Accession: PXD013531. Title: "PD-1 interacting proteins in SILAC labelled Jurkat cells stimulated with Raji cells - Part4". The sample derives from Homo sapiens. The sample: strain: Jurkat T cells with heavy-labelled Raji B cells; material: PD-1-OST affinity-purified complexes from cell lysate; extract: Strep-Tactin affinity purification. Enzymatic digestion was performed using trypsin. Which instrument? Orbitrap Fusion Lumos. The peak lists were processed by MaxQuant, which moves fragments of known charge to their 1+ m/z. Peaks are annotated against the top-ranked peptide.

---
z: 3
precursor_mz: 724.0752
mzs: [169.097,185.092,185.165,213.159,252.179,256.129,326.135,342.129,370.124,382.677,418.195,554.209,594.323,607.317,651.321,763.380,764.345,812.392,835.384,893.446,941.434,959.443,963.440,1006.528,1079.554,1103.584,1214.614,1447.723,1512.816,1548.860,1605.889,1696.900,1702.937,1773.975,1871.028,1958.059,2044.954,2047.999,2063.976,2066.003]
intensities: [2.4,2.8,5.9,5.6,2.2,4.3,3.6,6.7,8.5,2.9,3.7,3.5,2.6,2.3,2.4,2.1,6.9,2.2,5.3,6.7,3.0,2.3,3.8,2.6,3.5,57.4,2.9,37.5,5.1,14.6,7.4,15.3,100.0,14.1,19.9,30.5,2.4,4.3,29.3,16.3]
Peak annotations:
| m/z | ion |
|---|---|
| 252.179 | y2 |
| 1548.860 | y14 |
| 1605.889 | y15 |
| 1702.937 | y16 |
| 1773.975 | y17 |
| 1871.028 | y18 |
| 1958.059 | y19 |
| 213.159 | b2 |
| 185.165 | a2 |
| 169.097 | int PA |
| 185.092 | int SP |
| 256.129 | int SPA |
ID: LVSPAPGPGPQPHLVITEQPK[+8.0142]
Match confidence: moderate, 70%